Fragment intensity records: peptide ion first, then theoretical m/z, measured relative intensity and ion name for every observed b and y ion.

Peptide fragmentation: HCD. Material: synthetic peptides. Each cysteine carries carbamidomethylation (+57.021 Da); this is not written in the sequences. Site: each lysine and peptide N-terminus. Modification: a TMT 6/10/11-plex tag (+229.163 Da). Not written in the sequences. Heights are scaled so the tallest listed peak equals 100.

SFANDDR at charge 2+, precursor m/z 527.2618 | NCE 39
175.1190	77	y1
290.1459	100	y2
317.2022	14	b1
405.1729	2	y3
464.2707	17	b2
535.3077	16	b3
590.2529	4	y5
649.3507	13	b4
737.3213	5	y6
764.3776	52	b5
879.4046	19	b6

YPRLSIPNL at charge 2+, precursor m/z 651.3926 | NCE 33
132.1019	2	y1
246.1448	15	y2
343.1976	100	y3
380.2394	3	b4²⁺
393.2336	39	b1
423.7554	16	b5²⁺
456.2816	3	y4
480.2974	28	b6²⁺
528.8238	19	b7²⁺
585.8453	43	b8²⁺
646.3874	2	b3
846.5035	4	b5
909.5516	21	y8
959.5876	18	b6
1170.6832	1	b8

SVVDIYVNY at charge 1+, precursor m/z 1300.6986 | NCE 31
317.2022	7	b1
416.2707	16	b2
515.3391	14	b3
630.3660	100	b4
743.4501	46	b5
906.5134	47	b6
1005.5818	19	b7
1119.6248	8	b8

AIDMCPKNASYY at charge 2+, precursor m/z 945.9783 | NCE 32
182.0812	1	y1
301.2073	45	b1
345.1445	2	y2
414.2914	22	b2
529.3184	100	b3
637.8537	24	b7²⁺
660.3588	22	b4
694.8752	53	b8²⁺
730.3937	45	b9²⁺
773.9097	58	b10²⁺
820.3895	42	b5
855.4414	35	b11²⁺
917.4422	4	b6
974.5145	6	y6
1071.5673	62	y7
1231.5979	24	y8
1274.7001	4	b7
1362.6383	37	y9
1388.7430	4	b8
1477.6653	20	y10
1590.7494	13	y11

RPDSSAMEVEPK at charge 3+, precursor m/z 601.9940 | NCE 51
193.6393	5	b1²⁺
237.1679	6	y2²⁺
299.6791	68	b3²⁺
343.1952	13	b4²⁺
376.2757	86	y1
386.2713	29	b1
386.7112	24	b5²⁺
422.2297	27	b6²⁺
473.3285	100	y2
483.3241	3	b2
487.7500	10	b7²⁺
552.2713	5	b8²⁺
598.3510	30	b3
602.3711	4	y3
685.3831	4	b4
772.4151	15	b5
843.4522	20	b6
974.4927	9	b7
1103.5353	7	b8

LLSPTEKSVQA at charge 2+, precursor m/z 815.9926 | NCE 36
343.2543	99	b1
456.3383	78	b2
543.3704	68	b3
614.3893	25	b7²⁺
657.9053	62	b8²⁺
707.4395	43	b9²⁺
741.4708	10	b5
761.4719	32	y5
771.4688	60	b10²⁺
870.5134	25	b6
890.5145	11	y6
991.5621	12	y7
1088.6149	100	y8
1175.6470	65	y9
1288.7310	62	y10
1314.8033	6	b8

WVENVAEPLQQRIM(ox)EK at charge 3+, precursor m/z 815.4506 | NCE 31
376.2757	3	y1
416.2495	3	b1
515.3179	3	b2
644.3605	2	b3
694.4001	6	y9²⁺
758.4034	2	b4
765.4378	2	y4
794.4399	100	y11²⁺
857.4719	2	b5
900.9956	1	y13²⁺
928.5090	1	b6
965.5169	2	y14²⁺
1015.0511	2	y15²⁺
1057.5516	6	b7

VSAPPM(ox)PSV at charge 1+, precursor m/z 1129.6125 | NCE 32
302.1711	10	y3
329.2386	19	b1
416.2707	35	b2
449.2065	3	y4
487.3078	100	b3
546.2592	6	y5
584.3605	29	b4
643.3120	95	y6
681.4133	2	b5
714.3491	5	y7
828.4487	15	b6

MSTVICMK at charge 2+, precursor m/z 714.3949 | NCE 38
361.2107	81	b1
376.2757	100	y1
448.2427	48	b2
507.3162	52	y2
549.2904	90	b3
648.3588	90	b4
667.3469	76	y3
761.4429	48	b5
780.4309	43	y4
879.4993	14	y5
921.4735	19	b6
1067.5791	14	y7

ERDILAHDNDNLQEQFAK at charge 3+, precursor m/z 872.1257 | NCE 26
376.2757	27	y1
447.3128	35	y2
532.8062	13	b7²⁺
590.3196	78	b8²⁺
594.3813	31	y3
630.3409	25	b3
647.3411	18	b9²⁺
704.8546	100	b10²⁺
722.4398	32	y4
761.8760	39	b11²⁺
818.4180	66	b12²⁺
844.4155	17	y12²⁺
851.4824	39	y5
879.9341	16	y13²⁺
882.4473	46	b13²⁺
946.9686	37	b14²⁺
979.5410	30	y6
993.0181	14	y15²⁺
1010.9979	35	b15²⁺
1206.6680	21	y8

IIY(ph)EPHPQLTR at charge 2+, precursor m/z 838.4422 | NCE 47
175.1190	47	y1
276.1666	11	y2
343.2543	100	b1
389.2507	8	y3
456.3383	57	b2
517.3093	7	y4
614.3621	63	y5
699.3680	24	b3
751.4210	4	y6
828.4106	27	b4
848.4737	38	y7
925.4634	5	b5

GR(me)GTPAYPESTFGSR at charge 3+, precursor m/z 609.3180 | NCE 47
175.1190	100	y1
229.1579	18	b2²⁺
257.6686	9	b3²⁺
262.1510	5	y2
287.1917	100	b1
308.1924	15	b4²⁺
319.1725	25	y3
356.7188	17	b5²⁺
392.2374	48	b6²⁺
457.3084	14	b2
466.2408	27	y4
473.7690	35	b7²⁺
514.3299	5	b3
522.2954	13	b8²⁺
567.2885	19	y5
586.8167	19	b9²⁺
615.3776	9	b4
630.3327	7	b10²⁺
654.3206	72	y6
712.4304	15	b5
754.3907	10	b12²⁺
783.3632	41	y7
783.4675	37	b6
880.4159	55	y8
946.5308	12	b7
1043.4792	4	y9